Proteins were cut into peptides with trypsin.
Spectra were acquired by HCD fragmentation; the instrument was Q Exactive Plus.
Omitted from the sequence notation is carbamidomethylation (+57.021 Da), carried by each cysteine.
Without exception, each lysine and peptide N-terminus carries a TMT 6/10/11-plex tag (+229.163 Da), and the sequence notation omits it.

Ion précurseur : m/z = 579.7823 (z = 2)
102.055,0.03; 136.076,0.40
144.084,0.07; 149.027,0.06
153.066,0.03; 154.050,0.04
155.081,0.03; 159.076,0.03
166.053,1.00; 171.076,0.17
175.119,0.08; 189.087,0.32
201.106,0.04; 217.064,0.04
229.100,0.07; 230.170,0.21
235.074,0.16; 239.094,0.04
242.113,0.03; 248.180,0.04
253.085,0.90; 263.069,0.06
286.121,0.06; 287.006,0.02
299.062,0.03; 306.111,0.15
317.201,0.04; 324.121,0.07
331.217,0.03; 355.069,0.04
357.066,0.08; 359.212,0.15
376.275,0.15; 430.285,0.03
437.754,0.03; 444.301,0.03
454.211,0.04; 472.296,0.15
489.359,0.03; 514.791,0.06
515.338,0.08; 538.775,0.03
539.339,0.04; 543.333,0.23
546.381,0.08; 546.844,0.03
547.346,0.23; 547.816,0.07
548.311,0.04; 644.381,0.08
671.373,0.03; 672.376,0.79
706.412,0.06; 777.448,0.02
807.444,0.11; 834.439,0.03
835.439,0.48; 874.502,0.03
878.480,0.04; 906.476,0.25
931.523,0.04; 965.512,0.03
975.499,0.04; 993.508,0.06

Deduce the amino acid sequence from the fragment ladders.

The precursor, m/z 579.7823 with charge state 2+, has neutral mass 1157.550 Da.

y ladder, read from the C-terminal end, beginning with water plus a proton (19.018):
y1 166.053: +147.035 = M(+15.99)
y2 253.085: +87.032 = S
y3 324.121: +71.036 = A
From the last y ion up to MH+: 834.44 = a gap, left open

The b ions, taken from the N-terminus, build up from a proton (1.007):
b1 359.212: +358.205 = E with the terminal +229.16
b2 472.296: +113.084 = L/I
b3 543.333: +71.037 = A
b4 672.376: +129.043 = E
b5 835.439: +163.063 = Y
b6 906.476: +71.037 = A
b7 993.508: +87.032 = S
From the last b ion to the whole peptide (MH+ - H2O): 147.04 = M(+15.99)

The match is ELAEYASM(ox) (calculated mass 1157.548 Da). The ladders do not distinguish L from I.

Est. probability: 0.99
Annotated peaks:
166.05: y1
253.09: y2
324.12: y3
359.21: b1
472.30: b2
543.33: b3
672.38: b4
835.44: b5
906.48: b6
993.51: b7
189.09: y2-CH4SO
235.07: y2-H2O
306.11: y3-H2O
975.50: b7-H2O
331.22: a1
444.30: a2
515.34: a3
644.38: a4
807.44: a5
878.48: a6
965.51: a7
159.08: internal AS
102.06: imm E
136.08: imm Y
230.17: tag ion